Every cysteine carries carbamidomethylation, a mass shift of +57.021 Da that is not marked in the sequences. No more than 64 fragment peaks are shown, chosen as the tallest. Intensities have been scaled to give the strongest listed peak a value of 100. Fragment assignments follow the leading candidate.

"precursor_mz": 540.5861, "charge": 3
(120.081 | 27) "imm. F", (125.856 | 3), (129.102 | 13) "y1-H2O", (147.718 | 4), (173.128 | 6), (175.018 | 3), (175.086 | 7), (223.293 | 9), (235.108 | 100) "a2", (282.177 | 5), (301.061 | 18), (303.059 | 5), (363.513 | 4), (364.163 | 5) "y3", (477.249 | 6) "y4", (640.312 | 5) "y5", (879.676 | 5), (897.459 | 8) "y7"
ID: DFESLMKEYLGCK - good, 90%
PTMs: only the fixed ones; Theoretical neutral mass: 1618.7371 Da; Share of listed intensity explained: 70%; Cleavages seen: 4 of 12; Protein match: Putative PLP-dependent glutamine-scyllo-inositol transaminase (NVIE_023850, A0A060HT36); Taxon: Nitrososphaera viennensis; Order not fixed by the main ion series: D1-M6, K7-E8, G11-K13

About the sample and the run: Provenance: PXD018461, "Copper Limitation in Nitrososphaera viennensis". Biological source: Nitrososphaera viennensis EN76. Sample conditions: strain: EN76; material: cells; treatment: copper limitation (TETA chelator); time: 13 days; extract: TRIzol protein extract. Proteolysis was carried out with trypsin. Instrument used: Q Exactive Plus. The peak lists were processed by MaxQuant, which moves fragments of known charge to their 1+ m/z.